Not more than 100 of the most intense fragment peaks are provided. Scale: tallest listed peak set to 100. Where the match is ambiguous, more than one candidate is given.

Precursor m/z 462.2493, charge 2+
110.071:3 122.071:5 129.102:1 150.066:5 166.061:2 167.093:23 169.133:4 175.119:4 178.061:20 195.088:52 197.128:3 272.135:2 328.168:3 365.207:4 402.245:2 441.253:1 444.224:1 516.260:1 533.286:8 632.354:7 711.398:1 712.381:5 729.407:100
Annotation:
- 729.407: y6
- 195.088: b2
- 167.093: a2
- 533.286: y4
- 632.354: y5
- 712.381: y6-NH3
- 365.207: y6^2
- 175.119: y1
- 169.133: int(PV-CO)
- 197.128: int(PV)
- 110.071: imm H
- 328.168: int(PVM)
- 402.245: y3
- 272.135: y2-NH3
- 441.253: int(PVML)
- 516.260: y4-NH3
Interpretation: GHPVMLNR (almost certain)
Formula: C39H66N14O10S
Calculated mass: 922.4807 Da
Mass error: +3.6 ppm
Share of listed intensity explained: 87%
Backbone bonds with an ion: 5 of 7
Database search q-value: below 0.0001
Source protein: DNA-directed RNA polymerase subunit beta' (rpoC, B2UQY1)
Measured neutral mass: 922.484 Da

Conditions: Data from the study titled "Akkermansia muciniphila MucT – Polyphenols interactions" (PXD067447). The sample was taken from Akkermansia muciniphila ATCC BAA-835. Recorded for this sample: strain: MucT (ATCC BAA-835); material: cells; medium: basal medium; treatment: vehicle control; time: 12 h. Protein cleavage by trypsin. The peptide ions were fragmented by HCD; the mass spectrometer was Orbitrap Exploris 480.